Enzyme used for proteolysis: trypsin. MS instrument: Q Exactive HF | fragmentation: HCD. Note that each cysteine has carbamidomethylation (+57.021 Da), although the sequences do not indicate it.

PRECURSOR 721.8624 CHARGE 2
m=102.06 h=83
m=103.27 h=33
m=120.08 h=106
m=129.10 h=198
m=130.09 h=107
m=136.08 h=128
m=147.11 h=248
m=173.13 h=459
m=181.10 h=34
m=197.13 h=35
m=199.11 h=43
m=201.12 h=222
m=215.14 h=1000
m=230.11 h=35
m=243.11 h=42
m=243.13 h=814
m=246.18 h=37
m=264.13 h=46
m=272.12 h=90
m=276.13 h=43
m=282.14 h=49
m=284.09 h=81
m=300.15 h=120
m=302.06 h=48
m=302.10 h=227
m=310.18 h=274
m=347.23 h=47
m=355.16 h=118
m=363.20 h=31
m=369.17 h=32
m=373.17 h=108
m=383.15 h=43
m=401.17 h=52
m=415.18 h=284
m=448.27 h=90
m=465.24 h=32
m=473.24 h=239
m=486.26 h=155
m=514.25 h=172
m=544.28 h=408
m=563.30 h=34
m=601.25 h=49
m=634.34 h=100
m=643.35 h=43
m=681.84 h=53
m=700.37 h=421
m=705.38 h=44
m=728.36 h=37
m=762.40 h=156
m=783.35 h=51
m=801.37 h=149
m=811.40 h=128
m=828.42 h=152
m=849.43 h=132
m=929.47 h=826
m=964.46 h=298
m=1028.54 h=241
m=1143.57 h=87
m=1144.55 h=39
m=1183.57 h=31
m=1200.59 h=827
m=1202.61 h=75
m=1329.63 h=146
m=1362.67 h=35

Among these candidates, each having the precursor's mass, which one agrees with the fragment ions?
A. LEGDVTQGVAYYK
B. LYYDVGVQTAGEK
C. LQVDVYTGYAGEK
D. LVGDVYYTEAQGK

Option A, LEGDVTQGVAYYK. Counting the matched b and y ions gives 17 for A, 2 for B, 2 for C and 2 for D.

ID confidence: almost certain
Assigned peaks: {"215.14": "a2", "1200.59": "y11", "929.47": "y8", "243.13": "b2", "700.37": "y6", "544.28": "y4", "415.18": "b4", "310.18": "y2", "147.11": "y1", "1028.54": "y9", "473.24": "y3", "129.10": "y1-H2O", "514.25": "b5", "486.26": "a5", "828.42": "y7", "1329.63": "y12", "136.08": "imm Y", "811.40": "y7-NH3", "300.15": "b3", "373.17": "int. GDVT", "130.09": "y1-NH3", "272.12": "int. GDV", "1143.57": "y10", "102.06": "imm E", "401.17": "int. EGDV", "783.35": "b8-NH3", "282.14": "b3-H2O", "643.35": "y5", "230.11": "int. TQ", "465.24": "y8++", "1183.57": "y11-NH3"}
Further peaks fit a co-eluting peptide: SIEEENVPTTVDSGAADTTVK (3+), giving b2 201.12, y2 246.18, y3 347.23, y4 448.27, y5 563.30, y7 705.38, y8 762.40, b7 801.37, y9 849.43, y10 964.46, y14 1362.67